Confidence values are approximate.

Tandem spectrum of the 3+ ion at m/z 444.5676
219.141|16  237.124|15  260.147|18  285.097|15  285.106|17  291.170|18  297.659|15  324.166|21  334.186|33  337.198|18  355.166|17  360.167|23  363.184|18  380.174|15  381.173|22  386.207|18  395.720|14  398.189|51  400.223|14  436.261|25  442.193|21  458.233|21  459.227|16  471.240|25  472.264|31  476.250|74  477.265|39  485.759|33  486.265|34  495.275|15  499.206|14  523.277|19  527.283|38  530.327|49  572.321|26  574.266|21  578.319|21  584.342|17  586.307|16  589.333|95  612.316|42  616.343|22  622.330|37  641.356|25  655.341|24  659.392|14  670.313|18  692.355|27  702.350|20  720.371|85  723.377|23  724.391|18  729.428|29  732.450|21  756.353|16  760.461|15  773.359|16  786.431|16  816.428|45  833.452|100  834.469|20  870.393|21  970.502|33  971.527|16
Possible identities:
- TIM[Oxidation]HLMINNTK	99%
Chemical formula: C56H98N16O17S2 | Theoretical neutral mass: 1330.6737 Da | Precursor mass error: +5.4 ppm | Explained intensity: 39% | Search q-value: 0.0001 | Order taken from the database: T1-M3, N9-K11
Peaks accounted for:
y7 833.452
y5 589.333
y6 720.371
y4 476.250
y7-17 816.428
b5 612.316
y8^2+i 486.265
b8 970.502
a3 334.186
y8^2 485.759
y4-18 458.233
y6-18 702.350
b6-18^2 363.184
y4-17 459.227
int. HLMI 495.275
b5-18^2 297.659

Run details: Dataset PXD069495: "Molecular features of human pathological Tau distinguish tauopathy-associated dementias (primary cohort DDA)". Source species: Homo sapiens. Protease used: trypsin. Acquisition was done on timsTOF Pro.